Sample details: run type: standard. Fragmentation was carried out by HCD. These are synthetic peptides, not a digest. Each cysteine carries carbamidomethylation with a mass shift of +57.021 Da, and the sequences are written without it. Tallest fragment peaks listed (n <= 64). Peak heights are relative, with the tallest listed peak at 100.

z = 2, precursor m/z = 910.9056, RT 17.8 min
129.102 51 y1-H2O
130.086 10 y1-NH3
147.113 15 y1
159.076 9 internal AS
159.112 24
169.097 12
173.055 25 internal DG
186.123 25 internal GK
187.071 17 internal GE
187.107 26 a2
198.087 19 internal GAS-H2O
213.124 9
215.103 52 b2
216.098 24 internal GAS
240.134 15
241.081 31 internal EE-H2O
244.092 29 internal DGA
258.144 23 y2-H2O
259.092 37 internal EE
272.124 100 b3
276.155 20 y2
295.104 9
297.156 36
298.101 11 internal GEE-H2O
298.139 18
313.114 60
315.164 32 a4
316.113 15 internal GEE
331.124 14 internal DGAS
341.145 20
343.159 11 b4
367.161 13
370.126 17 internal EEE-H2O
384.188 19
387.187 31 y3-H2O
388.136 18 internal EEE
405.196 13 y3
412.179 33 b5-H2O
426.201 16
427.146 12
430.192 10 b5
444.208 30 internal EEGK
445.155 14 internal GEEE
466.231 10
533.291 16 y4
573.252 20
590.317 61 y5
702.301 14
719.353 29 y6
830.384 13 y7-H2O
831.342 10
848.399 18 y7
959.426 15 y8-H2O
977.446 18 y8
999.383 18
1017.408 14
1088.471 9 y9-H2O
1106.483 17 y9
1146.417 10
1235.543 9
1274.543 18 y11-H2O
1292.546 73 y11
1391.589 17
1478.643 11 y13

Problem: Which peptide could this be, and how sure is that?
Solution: VDGASVGEEEEEGKEEK (high)

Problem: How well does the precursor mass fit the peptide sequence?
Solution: That is an error of +0.4 ppm, since the calculated m/z is 910.9052.

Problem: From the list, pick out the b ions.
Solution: b2, b3, b4 and b5.

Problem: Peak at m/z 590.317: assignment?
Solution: The peak at m/z 590.317 is y5: the last 5 residues (GKEEK), charge 1+.

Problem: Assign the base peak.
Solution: Peak at m/z 272.124, assigned b3: the first 3 residues (VDG), charge 1+.